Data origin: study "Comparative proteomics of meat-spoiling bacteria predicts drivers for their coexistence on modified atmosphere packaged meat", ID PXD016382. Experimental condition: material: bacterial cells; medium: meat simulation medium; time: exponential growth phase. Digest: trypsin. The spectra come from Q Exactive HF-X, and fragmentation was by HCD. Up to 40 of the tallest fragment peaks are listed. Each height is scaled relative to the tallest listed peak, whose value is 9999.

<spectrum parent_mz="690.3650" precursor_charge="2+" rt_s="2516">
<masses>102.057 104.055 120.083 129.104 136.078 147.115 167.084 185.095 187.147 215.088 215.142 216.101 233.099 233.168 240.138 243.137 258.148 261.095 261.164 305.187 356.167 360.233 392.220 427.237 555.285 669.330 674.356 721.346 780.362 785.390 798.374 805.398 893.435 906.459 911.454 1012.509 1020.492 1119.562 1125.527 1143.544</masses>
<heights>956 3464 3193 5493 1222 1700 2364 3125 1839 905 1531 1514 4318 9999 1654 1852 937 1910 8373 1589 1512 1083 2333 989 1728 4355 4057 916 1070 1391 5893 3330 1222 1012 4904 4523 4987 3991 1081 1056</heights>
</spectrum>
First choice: FIVSQMGGGQVEK [90%]
Formula: C60H98N16O19S
Calculated mass: 1378.6915 Da
Error: +17.4 ppm
Matched intensity: 49%
Backbone bonds with an ion: 5 of 12
From protein: Methionine--tRNA ligase (metS, A0A1D2KGM5)
Species: Brochothrix thermosphacta
Assigned peaks: 102.057 [immonium E], 104.055 [immonium M], 120.083 [immonium F], 129.104 [y1-18], 147.115 [y1], 216.101 [internal-SQ], 233.168 [a2], 258.148 [y2-18], 261.164 [b2], 360.233 [b3], 674.356 [y7], 805.398 [y8], 1020.492 [y10], 1119.562 [y11]
Apparently also in the isolation window: EMLEKPNSMTLENYSSAK [z=3] - 261.095 [b2], 305.187 [y3], 392.220 [y4], 555.285 [y5], 669.330 [y6], 798.374 [y7], 911.454 [y8], 1012.509 [y9], 1143.544 [y10]